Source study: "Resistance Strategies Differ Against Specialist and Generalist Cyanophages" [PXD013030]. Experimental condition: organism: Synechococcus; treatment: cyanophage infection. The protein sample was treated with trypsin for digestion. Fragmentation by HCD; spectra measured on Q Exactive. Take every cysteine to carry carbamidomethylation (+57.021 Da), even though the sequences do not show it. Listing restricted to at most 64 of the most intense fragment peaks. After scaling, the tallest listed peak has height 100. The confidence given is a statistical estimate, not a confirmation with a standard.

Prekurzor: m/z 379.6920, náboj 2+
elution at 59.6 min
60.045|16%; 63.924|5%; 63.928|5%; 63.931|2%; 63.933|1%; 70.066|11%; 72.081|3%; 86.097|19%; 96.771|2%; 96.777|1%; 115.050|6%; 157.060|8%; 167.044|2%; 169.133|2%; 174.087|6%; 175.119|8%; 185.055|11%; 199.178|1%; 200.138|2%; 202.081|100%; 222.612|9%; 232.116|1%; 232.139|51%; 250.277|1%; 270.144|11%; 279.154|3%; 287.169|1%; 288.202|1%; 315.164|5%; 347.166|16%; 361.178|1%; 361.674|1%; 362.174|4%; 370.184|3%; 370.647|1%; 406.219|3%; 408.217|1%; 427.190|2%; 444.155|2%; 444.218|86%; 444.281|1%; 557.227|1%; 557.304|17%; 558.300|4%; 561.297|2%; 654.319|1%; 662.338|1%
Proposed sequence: SNLPDGR
Estimated confidence: very strong
Mods: none
Chemical formula: C30H51N11O12
Calculated mass: 757.3719 Da
Error: -3.2 ppm
Explained intensity: 82%
Bond coverage: 5 of 6
Fragment ions: 60.045 [a(1)]; 70.066 [imm. P]; 86.097 [imm. L/I]; 174.087 [a(2)]; 175.119 [y(1)]; 185.055 [b(2)-NH3]; 202.081 [b(2)]; 222.612 [y(4)++]; 232.139 [y(2)]; 279.154 [y(5)++]; 287.169 [a(3)]; 315.164 [b(3)]; 347.166 [y(3)]; 427.190 [y(4)-NH3]; 444.218 [y(4)]; 557.304 [y(5)]; 654.319 [y(6)-NH3]